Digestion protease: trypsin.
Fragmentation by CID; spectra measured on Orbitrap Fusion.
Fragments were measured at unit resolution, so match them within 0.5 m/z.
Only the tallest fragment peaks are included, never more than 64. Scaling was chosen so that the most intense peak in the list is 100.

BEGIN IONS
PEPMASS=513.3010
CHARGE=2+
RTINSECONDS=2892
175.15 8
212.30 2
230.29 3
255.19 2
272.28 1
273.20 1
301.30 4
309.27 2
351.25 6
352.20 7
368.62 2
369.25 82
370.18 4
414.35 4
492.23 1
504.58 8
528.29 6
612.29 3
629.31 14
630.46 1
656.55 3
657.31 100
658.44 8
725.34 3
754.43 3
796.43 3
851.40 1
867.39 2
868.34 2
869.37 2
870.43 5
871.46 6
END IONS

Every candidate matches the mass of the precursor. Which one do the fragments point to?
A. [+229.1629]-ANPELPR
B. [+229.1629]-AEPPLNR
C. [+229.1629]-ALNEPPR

Candidate C: [+229.1629]-ALNEPPR.

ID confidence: 99%
Peak annotations: 175.15: y1, 255.19: y2-NH3, 273.20: a1, 301.30: b1, 351.25: y3-H2O, 352.20: y3-NH3, 369.25: y3, 370.18: y3 M+1, 414.35: b2, 528.29: b3, 612.29: y5, 629.31: a4, 657.31: b4, 658.44: b4 M+1, 725.34: y6, 754.43: b5